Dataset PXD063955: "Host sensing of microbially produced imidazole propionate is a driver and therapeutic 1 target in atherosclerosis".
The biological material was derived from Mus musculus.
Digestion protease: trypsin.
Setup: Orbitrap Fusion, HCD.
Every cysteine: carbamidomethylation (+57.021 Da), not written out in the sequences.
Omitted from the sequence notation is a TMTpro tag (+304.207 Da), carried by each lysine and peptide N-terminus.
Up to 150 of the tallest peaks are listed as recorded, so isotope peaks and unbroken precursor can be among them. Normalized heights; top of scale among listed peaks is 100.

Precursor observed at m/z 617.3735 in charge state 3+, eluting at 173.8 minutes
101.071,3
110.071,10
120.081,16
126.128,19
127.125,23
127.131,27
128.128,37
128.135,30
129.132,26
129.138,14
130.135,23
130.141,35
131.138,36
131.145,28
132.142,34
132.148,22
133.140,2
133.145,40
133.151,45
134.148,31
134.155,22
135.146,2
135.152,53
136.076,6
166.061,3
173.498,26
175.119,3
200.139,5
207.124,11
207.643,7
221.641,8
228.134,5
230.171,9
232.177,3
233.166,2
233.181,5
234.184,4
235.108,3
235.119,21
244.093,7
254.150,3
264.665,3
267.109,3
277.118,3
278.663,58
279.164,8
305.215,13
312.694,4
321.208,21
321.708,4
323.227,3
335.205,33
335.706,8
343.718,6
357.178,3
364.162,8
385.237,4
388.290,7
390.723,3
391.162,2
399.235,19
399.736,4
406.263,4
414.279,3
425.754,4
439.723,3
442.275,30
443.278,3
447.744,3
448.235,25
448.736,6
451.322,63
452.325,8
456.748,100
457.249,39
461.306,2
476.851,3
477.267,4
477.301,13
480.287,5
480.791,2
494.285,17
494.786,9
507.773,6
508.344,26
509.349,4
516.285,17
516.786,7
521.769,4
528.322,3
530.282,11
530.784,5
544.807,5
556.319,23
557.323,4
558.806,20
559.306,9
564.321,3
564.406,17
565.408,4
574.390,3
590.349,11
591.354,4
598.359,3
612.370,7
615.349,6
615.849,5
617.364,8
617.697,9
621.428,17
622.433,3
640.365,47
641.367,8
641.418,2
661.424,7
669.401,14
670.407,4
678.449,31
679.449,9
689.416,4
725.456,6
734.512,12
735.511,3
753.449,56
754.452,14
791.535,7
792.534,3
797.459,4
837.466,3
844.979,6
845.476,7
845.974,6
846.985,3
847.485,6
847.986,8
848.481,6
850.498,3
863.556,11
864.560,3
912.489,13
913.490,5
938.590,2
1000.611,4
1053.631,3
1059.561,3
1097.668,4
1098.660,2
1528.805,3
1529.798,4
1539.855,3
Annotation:
- y1, 451.322
- y2, 508.344
- y3, 621.428
- y4, 734.512
- y5, 863.556
- y6, 1000.611
- y7, 1097.668
- b1, 406.263
- b2, 477.301
- b3, 640.365
- b4, 753.449
- b5, 850.498
- b6^2+, 494.285
- b7^2+, 558.806
- b8^2+, 615.349
- a3, 612.370
- a4, 725.456
- PHE internal, 364.162
- H immonium, 110.071
- Y immonium, 136.076
- intact tag, 305.215
- tag reporter, 126.128
- tag reporter, 127.125
- tag reporter, 127.131
- tag reporter, 128.128
- tag reporter, 128.135
- tag reporter, 129.132
- tag reporter, 129.138
- tag reporter, 130.135
- tag reporter, 130.141
- tag reporter, 131.138
- tag reporter, 131.145
- tag reporter, 132.142
- tag reporter, 132.148
- tag reporter, 133.140
- tag reporter, 133.145
- tag reporter, 133.151
- tag reporter, 134.148
- tag reporter, 134.155
- tag reporter, 135.146
- tag reporter, 135.152
- y1 isotope, 452.325
- b6^2+ isotope, 494.786
- y2 isotope, 509.349
- b7^2+ isotope, 559.306
- b8^2+ isotope, 615.849
- y3 isotope, 622.433
- b3 isotope, 641.367
- y4 isotope, 735.511
- b4 isotope, 754.452
- y5 isotope, 864.560
Proposed peptide: TAYLPHELLGK
Match probability: 0.99
Intensity explained: 52%
Taxon: Mus musculus
Observed mass: 1849.099 Da
Order taken from the database: none
Likely also present: HNLQDFINIK/3 at m/z 617.37, with b2 556.319, y2 564.406, b3 669.401, y3 678.449, y4 791.535, b4 797.459, b5 912.489, y6 1053.631, b6 1059.561